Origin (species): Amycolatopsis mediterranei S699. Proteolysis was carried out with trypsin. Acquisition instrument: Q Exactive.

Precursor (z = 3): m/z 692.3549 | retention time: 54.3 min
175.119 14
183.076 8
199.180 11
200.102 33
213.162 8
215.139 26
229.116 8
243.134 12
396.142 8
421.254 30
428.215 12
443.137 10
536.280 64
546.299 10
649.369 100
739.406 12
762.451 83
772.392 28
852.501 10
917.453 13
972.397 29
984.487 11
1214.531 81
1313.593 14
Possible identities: {"LEFRPEPDDDVILDVFR": "99%"}
Share of listed intensity explained: 79%
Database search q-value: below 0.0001
Taxon: Amycolatopsis mediterranei
Measured neutral mass: 2074.043 Da
Order taken from the database: L1-E2, F3-R4, P5-E6, P7-D8, V15-F16
Peaks accounted for: 175.119 -> y1+ | 421.254 -> y3+ | 536.280 -> y4+ | 649.369 -> y5+ | 762.451 -> y6+ | 243.134 -> b2+ | 546.299 -> b4+ | 772.392 -> b6+ | 984.487 -> b8+ | 1214.531 -> b10+ | 1313.593 -> b11+ | 215.139 -> a2+ | 213.162 -> VI internal | 229.116 -> LD internal | 443.137 -> PDDD internal